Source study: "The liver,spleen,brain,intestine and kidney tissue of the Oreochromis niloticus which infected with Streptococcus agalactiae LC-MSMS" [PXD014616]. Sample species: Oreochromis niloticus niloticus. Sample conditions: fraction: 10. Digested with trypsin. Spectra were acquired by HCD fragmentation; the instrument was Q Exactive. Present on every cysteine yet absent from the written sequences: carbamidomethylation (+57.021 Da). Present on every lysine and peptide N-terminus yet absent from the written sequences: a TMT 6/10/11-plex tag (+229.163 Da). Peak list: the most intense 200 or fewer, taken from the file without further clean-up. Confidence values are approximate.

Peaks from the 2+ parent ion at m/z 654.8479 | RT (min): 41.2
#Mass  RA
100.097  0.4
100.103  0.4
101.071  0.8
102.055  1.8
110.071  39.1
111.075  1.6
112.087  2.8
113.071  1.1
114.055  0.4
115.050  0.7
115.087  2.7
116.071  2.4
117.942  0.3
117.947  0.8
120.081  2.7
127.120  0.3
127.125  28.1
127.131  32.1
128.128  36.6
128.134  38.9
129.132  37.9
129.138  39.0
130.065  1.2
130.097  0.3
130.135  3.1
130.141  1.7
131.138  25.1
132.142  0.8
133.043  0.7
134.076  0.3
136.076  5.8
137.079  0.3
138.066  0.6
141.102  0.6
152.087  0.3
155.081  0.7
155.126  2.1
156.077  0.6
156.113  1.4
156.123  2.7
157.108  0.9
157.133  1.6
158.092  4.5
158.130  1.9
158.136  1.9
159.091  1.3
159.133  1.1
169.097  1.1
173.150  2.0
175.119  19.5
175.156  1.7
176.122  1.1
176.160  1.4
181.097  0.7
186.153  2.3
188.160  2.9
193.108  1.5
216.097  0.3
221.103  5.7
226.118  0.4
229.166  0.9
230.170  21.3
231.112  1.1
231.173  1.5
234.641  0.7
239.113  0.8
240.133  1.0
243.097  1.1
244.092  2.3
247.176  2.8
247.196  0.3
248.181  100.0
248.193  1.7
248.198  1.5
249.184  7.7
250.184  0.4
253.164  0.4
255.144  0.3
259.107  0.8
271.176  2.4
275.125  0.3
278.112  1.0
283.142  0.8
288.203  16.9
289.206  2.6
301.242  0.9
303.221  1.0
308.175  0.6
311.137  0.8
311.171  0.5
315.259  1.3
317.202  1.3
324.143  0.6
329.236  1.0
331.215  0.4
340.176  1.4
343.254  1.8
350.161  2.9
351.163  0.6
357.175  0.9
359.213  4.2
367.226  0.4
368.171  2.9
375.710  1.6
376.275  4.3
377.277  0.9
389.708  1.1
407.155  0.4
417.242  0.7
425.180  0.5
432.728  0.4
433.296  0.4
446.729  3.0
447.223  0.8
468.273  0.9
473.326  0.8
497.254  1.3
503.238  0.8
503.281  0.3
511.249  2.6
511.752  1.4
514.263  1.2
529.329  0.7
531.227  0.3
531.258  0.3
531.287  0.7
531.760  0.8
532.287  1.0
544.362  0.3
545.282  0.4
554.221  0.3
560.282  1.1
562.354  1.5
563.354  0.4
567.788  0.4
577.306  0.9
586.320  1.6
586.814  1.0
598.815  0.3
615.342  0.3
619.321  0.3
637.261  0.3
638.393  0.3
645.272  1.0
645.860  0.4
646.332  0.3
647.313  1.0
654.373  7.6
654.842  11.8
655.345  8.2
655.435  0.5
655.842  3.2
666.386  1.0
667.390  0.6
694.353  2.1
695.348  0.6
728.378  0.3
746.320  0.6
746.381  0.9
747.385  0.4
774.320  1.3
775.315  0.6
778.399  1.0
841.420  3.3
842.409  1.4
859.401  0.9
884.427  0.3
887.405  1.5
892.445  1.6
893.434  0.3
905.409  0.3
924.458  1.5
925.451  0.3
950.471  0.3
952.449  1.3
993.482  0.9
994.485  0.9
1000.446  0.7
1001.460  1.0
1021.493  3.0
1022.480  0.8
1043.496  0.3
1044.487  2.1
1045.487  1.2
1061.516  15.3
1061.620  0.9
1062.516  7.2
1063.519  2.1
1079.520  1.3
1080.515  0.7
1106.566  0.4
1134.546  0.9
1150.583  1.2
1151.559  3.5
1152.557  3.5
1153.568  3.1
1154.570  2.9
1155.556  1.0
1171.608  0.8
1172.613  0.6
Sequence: HTFYNELR
Probability: 0.99
Monoisotopic mass: 1307.6825 Da | Intensity explained: 55% | Cleavage: one end was not made by the enzyme | Order taken from the database: none
Peaks accounted for:
mz,ion
102.055,immonium E
110.071,immonium H
111.075,immonium H isotope
112.087,immonium R-NH3
120.081,immonium F
127.120,reporter ion
127.125,reporter ion
127.131,reporter ion
128.128,reporter ion
128.134,reporter ion
129.132,reporter ion
129.138,reporter ion
130.135,reporter ion
130.141,reporter ion
131.138,reporter ion
132.142,reporter ion isotope
136.076,immonium Y
137.079,immonium Y isotope
157.108,y1-H2O+
158.092,y1-NH3+
175.119,y1+
176.122,y1+ isotope
230.170,tag ion
231.173,tag ion isotope
271.176,y2-NH3+
288.203,y2+
289.206,y2+ isotope
357.175,NEL internal
367.226,b1+
389.708,b4++
407.155,YNE internal
417.242,y3+
425.180,FYN internal
446.729,b5++
468.273,b2+
511.249,b6++
511.752,b6++ isotope
514.263,y4-NH3+
531.287,y4+
554.221,FYNE internal
567.788,b7++
615.342,b3+
646.332,precursor-NH3++
694.353,y5+
841.420,y6+
892.445,b5+
924.458,y7-H2O+
1021.493,b6+